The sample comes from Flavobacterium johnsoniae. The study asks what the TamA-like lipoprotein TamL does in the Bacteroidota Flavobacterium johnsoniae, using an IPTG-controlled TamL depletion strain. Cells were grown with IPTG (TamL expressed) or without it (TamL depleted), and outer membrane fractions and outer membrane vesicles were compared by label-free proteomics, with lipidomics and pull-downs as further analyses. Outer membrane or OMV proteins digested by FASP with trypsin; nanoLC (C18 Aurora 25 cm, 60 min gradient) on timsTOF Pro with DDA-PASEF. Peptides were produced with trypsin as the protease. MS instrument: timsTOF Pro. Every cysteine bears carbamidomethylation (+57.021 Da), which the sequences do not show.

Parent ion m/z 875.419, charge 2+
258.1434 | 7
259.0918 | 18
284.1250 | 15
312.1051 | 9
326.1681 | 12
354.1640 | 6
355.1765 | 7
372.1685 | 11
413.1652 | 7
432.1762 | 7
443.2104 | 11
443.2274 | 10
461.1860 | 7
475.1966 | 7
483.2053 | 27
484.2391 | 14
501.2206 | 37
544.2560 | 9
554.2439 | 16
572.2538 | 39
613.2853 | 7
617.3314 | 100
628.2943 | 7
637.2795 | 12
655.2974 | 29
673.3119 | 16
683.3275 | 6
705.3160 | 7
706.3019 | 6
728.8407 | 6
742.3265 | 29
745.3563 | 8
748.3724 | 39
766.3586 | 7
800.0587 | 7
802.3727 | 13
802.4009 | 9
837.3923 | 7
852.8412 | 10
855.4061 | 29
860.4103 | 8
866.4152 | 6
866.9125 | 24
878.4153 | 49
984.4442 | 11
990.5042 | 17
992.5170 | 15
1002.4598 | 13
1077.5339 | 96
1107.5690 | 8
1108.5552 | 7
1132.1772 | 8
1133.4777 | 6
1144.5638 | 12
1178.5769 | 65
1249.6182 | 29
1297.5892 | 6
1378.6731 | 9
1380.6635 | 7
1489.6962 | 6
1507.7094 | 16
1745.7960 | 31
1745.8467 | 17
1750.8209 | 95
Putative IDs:
1. EIEEATSLEMPMLEK 0.99
Calculated monoisotopic mass: 1748.8212 Da | Intensity explained: 59% | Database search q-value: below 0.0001 | Residues the ladder does not order: E1-I2, L8-E9, P11-K15
Fragment ions:
y5 617.3314
y6 748.3724
y8 990.5042
y9 1077.5339
y10 1178.5769
y11 1249.6182
y12 1378.6731
y13 1507.7094
b4 501.2206
b5 572.2538
b6 673.3119
b9 1002.4598
y2-H2O 258.1434
y13-H2O 1489.6962
y13-H2O 2+ 745.3563
y14-NH3 2+ 802.3727
b3-H2O 354.1640
b4-H2O 483.2053
b5-H2O 554.2439
b6-H2O 655.2974
b7-H2O 742.3265
b8-H2O 855.4061
b9-H2O 984.4442
precursor-H2O 2+ 866.4152
precursor-NH3 2+ 866.9125
EE internal 259.0918